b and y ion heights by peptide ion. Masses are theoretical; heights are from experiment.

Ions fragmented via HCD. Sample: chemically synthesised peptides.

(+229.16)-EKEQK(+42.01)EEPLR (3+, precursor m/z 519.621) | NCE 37
-----
- 175.119 (0.670) = y1+
- 193.132 (0.050) = y3++
- 359.213 (0.250) = b1+
- 385.256 (1.000) = y3+
- 487.308 (0.620) = b2+
- 514.298 (0.640) = y4+
- 616.350 (0.230) = b3+
- 643.341 (0.910) = y5+
- 744.409 (0.300) = b4+
- 813.446 (0.410) = y6+
-----

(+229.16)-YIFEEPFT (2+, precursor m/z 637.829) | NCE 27
-----
- 120.066 (0.030) = y1+
- 267.134 (0.030) = y2+
- 364.187 (0.180) = y3+
- 393.234 (0.020) = b1+
- 506.318 (0.050) = b2+
- 653.386 (0.070) = b3+
- 782.429 (0.160) = b4+
- 911.471 (1.000) = b5+
- 1155.592 (0.020) = b7+
-----

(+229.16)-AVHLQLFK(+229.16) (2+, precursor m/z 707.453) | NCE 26
-----
- 301.207 (0.500) = b1+
- 376.276 (0.600) = y1+
- 400.276 (0.970) = b2+
- 507.819 (0.170) = y6++
- 523.344 (0.720) = y2+
- 537.335 (0.670) = b3+
- 557.353 (0.360) = y7++
- 636.428 (0.610) = y3+
- 650.419 (0.700) = b4+
- 764.487 (0.690) = y4+
- 778.477 (0.550) = b5+
- 877.571 (0.570) = y5+
- 891.561 (0.480) = b6+
- 1014.630 (1.000) = y6+
- 1038.630 (0.340) = b7+
- 1113.698 (0.150) = y7+
-----

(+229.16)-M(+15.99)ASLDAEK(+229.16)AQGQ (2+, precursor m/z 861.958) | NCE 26
-----
- 377.206 (0.182) = b1+
- 660.865 (0.273) = b8++
- 696.384 (0.273) = b9++
- 760.413 (0.727) = b10++
- 763.386 (0.545) = b5+
- 788.924 (0.273) = b11++
- 889.494 (0.091) = y6+
- 960.531 (1.000) = y7+
- 963.465 (0.091) = b7+
- 1075.558 (0.273) = y8+
- 1188.642 (0.091) = y9+
- 1275.674 (0.182) = y10+
- 1346.711 (0.273) = y11+
-----

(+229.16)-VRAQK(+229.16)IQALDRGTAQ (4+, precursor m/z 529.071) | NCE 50
-----
- 147.076 (1.000) = y1+
- 218.114 (0.328) = y2+
- 243.174 (0.313) = b2++
- 329.239 (0.597) = b1+
- 342.721 (0.134) = b4++
- 347.903 (0.134) = b5+++
- 385.597 (0.104) = b6+++
- 428.284 (0.657) = b7+++
- 451.963 (0.254) = b8+++
- 485.340 (0.284) = b2+
- 489.657 (0.060) = b9+++
- 521.350 (0.134) = b5++
- 528.000 (0.970) = b10+++
- 532.284 (0.702) = y5+
- 556.377 (0.597) = b3+
- 577.892 (0.179) = b6++
- 641.922 (0.507) = b7++
- 647.311 (0.149) = y6+
- 677.440 (0.209) = b8++
- 684.435 (0.821) = b4+
- 791.496 (0.299) = b10++
- 831.432 (0.448) = y8+
- 869.546 (0.090) = b11++
- 959.490 (0.179) = y9+
- 1072.575 (0.164) = y10+
-----

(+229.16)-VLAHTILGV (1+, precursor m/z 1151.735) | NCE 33
-----
- 288.192 (0.020) = y3+
- 329.239 (0.320) = b1+
- 442.323 (0.590) = b2+
- 513.360 (1.000) = b3+
- 639.382 (0.140) = y6+
- 650.419 (0.740) = b4+
- 710.420 (0.040) = y7+
- 751.466 (0.890) = b5+
- 823.504 (0.050) = y8+
- 864.550 (0.620) = b6+
- 977.635 (0.490) = b7+
- 1034.656 (0.180) = b8+
-----

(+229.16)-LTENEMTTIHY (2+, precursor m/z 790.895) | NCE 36
-----
- 182.081 (0.030) = y1+
- 319.140 (0.740) = y2+
- 343.254 (0.190) = b1+
- 432.224 (0.040) = y3+
- 444.302 (0.120) = b2+
- 533.272 (0.030) = y4+
- 573.345 (0.240) = b3+
- 687.387 (0.320) = b4+
- 816.430 (1.000) = b5+
- 947.471 (0.470) = b6+
- 1048.518 (0.410) = b7+
- 1149.566 (0.470) = b8+
- 1262.650 (0.100) = b9+
-----

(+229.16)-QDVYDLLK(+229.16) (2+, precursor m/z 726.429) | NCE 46
-----
- 358.229 (0.260) = b1+
- 359.239 (0.030) = y4++
- 376.276 (0.290) = y1+
- 473.256 (1.000) = b2+
- 489.360 (0.110) = y2+
- 572.324 (0.170) = b3+
- 602.444 (0.130) = y3+
- 717.471 (0.040) = y4+
- 735.387 (0.060) = b4+
- 850.414 (0.480) = b5+
- 880.534 (0.030) = y5+
- 963.498 (0.040) = b6+
- 979.603 (0.010) = y6+
-----

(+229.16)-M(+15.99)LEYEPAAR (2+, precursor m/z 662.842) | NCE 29
-----
- 175.119 (0.290) = y1+
- 246.156 (0.020) = y2+
- 377.206 (0.170) = b1+
- 414.246 (1.000) = y4+
- 490.290 (0.060) = b2+
- 543.289 (0.020) = y5+
- 619.332 (0.140) = b3+
- 706.352 (0.250) = y6+
- 782.396 (0.050) = b4+
- 835.394 (0.090) = y7+
- 911.438 (0.620) = b5+
- 948.479 (0.220) = y8+
- 1079.528 (0.070) = b7+
- 1150.565 (0.110) = b8+
-----

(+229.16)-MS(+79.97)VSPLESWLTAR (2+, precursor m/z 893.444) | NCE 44
-----
- 175.119 (1.000) = y1+
- 246.156 (0.230) = y2+
- 347.204 (0.200) = y3+
- 361.211 (0.750) = b1+
- 460.288 (0.160) = y4+
- 646.367 (0.140) = y5+
- 714.310 (0.080) = b4+
- 733.399 (0.520) = y6+
- 862.442 (0.110) = y7+
- 975.526 (0.060) = y8+
- 1072.579 (0.360) = y9+
- 1159.611 (0.170) = y10+
- 1258.679 (0.090) = y11+
-----

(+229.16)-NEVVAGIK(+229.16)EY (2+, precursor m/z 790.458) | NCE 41
-----
- 344.213 (0.310) = b1+
- 473.256 (1.000) = b2+
- 572.324 (0.730) = b3+
- 635.400 (0.040) = b8++
- 668.382 (0.220) = y3+
- 671.393 (0.420) = b4+
- 699.922 (0.020) = b9++
- 742.430 (0.250) = b5+
- 799.451 (0.310) = b6+
- 838.487 (0.170) = y5+
- 909.524 (0.190) = y6+
- 912.535 (0.090) = b7+
- 1008.593 (0.100) = y7+
- 1107.661 (0.030) = y8+
- 1236.704 (0.020) = y9+
-----